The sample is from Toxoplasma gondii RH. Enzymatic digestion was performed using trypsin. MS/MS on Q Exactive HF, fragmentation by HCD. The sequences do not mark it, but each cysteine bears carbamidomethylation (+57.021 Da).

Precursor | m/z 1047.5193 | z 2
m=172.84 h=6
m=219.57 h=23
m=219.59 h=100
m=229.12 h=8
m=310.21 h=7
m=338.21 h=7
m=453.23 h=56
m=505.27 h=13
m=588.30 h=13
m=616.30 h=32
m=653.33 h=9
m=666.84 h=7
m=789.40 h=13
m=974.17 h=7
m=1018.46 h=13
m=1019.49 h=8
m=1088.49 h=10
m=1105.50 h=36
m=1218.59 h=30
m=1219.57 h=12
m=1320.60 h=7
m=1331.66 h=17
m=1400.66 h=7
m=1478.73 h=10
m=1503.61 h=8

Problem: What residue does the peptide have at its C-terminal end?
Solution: Arginine, R.

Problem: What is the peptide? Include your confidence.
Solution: {"[-17.0265]-QLIDYFLLSNDHFGSVSR": "confident, 99%"}

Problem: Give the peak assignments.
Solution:
453.23 b4
1105.50 y10
616.30 b5
1218.59 y11
1331.66 y12
789.40 y7
588.30 a5
505.27 y5
1018.46 y9
1478.73 y13
1088.49 y10-NH3
229.12 int. ID
338.21 b3
310.21 a3

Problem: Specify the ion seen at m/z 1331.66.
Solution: The peak at m/z 1331.66 comes from y12, that is, the last 12 residues (LLSNDHFGSVSR), charge 1+.

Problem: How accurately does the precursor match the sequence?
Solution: The m/z should be 1047.5182 in theory, so the error is +1.1 ppm.

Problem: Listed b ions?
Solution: b3, b4 and b5.

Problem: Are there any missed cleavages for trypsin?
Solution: Zero.